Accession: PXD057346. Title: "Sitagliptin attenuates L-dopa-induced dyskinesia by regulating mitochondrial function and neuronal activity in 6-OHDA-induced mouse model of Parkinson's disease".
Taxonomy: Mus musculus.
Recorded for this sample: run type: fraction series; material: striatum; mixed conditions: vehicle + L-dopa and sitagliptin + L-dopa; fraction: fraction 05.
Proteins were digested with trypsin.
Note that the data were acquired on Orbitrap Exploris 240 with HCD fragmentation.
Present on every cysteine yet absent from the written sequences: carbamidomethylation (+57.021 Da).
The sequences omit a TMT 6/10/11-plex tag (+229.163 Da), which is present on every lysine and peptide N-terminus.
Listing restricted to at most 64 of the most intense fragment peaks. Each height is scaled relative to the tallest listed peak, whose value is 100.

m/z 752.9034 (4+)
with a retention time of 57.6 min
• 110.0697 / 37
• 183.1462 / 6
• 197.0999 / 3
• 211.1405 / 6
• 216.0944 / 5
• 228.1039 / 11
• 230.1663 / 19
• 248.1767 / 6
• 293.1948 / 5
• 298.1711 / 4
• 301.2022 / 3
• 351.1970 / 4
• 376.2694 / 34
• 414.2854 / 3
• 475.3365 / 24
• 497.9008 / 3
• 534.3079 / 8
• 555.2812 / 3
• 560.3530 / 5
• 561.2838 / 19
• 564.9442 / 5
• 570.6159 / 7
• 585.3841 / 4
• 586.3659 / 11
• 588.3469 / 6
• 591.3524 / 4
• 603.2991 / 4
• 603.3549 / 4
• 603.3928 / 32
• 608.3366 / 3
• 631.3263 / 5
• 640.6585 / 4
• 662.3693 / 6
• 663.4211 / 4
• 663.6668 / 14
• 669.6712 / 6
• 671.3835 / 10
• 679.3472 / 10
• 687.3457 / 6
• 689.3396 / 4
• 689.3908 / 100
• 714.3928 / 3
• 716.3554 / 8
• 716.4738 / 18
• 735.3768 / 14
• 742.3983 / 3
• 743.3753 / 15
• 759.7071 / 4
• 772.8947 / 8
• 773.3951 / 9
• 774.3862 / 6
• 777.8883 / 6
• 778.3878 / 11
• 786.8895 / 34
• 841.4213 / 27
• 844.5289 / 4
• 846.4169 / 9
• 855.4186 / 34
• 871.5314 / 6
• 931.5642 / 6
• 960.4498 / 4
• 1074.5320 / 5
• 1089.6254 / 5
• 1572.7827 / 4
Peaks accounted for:
| m/z | ion |
|---|---|
| 110.0697 | imm H |
| 855.4186 | b13++ |
| 376.2694 | y1+ |
| 786.8895 | b12++ |
| 603.3928 | y3+ |
| 475.3365 | y2+ |
| 230.1663 | cleaved tag |
| 716.4738 | y4+ |
| 743.3753 | b11++ |
| 778.3878 | b12-H2O++ iso1 |
| 586.3659 | y3-NH3+ |
| 679.3472 | b10++ |
| 846.4169 | b13-H2O++ |
| 570.6159 | b13+++ |
| 774.3862 | b5+ |
| 777.8883 | b12-H2O++ |
| 183.1462 | internal-PL-CO |
| 669.6712 | b16+++ |
| 931.5642 | y6+ |
| 211.1405 | internal-PL |
| 216.0944 | internal-QS |
| 1089.6254 | y8+ |
| 844.5289 | y5+ |
| 1572.7827 | b12+ |
| 640.6585 | b15+++ |
| 960.4498 | b7+ |
| 298.1711 | internal-PLS |
| 585.3841 | y3-H2O+ |
| 301.2022 | b1+ |
| 414.2854 | b2+ |
Top hit: ALCAEADRLQQSHPLSASQIQVK
Assignment confidence: 0.99
PTMs: only the fixed ones; Theoretical neutral mass: 3007.6279 Da; Bonds covered: 16 of 22; Protein match: Spectrin alpha chain, non-erythrocytic 1 (Sptan1, P16546); Position in protein: 313-335; Order not shown by the fragments: C3-E5, A6-D7, R8-Q10, P14-L15